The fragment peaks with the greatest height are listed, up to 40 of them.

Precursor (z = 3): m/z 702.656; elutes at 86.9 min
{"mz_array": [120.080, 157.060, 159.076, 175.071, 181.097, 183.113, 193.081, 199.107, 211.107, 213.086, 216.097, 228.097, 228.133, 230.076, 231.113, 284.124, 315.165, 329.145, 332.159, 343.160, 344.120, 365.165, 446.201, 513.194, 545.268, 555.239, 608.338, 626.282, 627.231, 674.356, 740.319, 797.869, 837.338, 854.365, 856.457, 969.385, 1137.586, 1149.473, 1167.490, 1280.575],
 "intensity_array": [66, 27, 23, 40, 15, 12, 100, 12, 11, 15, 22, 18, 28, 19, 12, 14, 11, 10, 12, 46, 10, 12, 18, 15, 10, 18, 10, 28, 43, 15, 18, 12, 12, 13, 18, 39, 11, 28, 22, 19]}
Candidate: INDPDANNDPTLVNTFTASS (prob. 99%)
PTMs: none
Formula: C88H136N24O36
Source protein: Uncharacterized protein (NVIE_016740, A0A060HS03)
Protein positions: 212-231
Neutral mass: 2104.946 Da
Termini: one end was not made by the enzyme
Residues the ladder does not order: I1-N2, P4-D5, P10-T11, V13-F16, T17-A18
Fragment annotation:
mz,ion
120.080,immonium F
159.076,AS internal
175.071,y2-H2O
181.097,PT-H2O internal
193.081,y2
199.107,PT internal
211.107,b2-NH3
213.086,DP internal
216.097,NT internal
228.133,b2
230.076,ND internal
284.124,PDA internal
315.165,a3
343.160,b3
344.120,NND internal
365.165,y4
555.239,b5
626.282,b6
627.231,PDANND internal
740.319,b7
837.338,b8-NH3
854.365,b8
969.385,b9
1137.586,y11
1149.473,b11-H2O
1167.490,b11
1280.575,b12

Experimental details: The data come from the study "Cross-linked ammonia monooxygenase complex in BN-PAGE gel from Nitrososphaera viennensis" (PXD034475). Sample species: Nitrososphaera viennensis EN76. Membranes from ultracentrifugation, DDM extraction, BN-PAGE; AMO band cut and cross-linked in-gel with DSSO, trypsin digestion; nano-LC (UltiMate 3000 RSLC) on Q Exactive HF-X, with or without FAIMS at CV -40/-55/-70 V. Recorded for this sample: strain: EN76; material: membrane protein complex (ammonia monooxygenase band); treatment: DSSO cross-linking; medium: freshwater medium with ammonium chloride and pyruvate, continuous culture; extract: DDM membrane extract, BN-PAGE band 7. Enzyme: trypsin. MS/MS fragmentation: HCD.